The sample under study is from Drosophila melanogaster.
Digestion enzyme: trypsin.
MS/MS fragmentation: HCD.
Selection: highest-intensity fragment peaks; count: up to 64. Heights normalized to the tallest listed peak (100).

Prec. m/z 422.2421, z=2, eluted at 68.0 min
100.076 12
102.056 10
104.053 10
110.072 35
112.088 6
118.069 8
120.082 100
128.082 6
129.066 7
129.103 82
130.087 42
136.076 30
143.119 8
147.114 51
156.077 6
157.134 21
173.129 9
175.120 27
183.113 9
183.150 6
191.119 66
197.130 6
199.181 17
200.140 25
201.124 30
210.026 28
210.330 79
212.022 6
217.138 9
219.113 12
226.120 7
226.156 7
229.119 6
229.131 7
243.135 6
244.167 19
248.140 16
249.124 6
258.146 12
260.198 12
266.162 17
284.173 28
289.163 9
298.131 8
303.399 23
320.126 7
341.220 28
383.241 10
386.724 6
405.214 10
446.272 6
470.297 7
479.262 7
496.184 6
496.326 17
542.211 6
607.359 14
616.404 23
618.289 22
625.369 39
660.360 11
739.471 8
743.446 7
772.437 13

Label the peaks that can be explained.
102.056 = E immonium; 110.072 = H immonium; 120.082 = F immonium; 129.103 = y1-H2O; 130.087 = y1-NH3; 147.114 = y1; 191.119 = a2; 219.113 = b2; 266.162 = y2-H2O; 284.173 = y2; 383.241 = y3; 386.724 = y6 2+; 479.262 = int ELVH; 496.326 = y4; 607.359 = y5-H2O; 625.369 = y5; 772.437 = y6

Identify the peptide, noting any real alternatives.
AFELVHK
Match confidence: 99%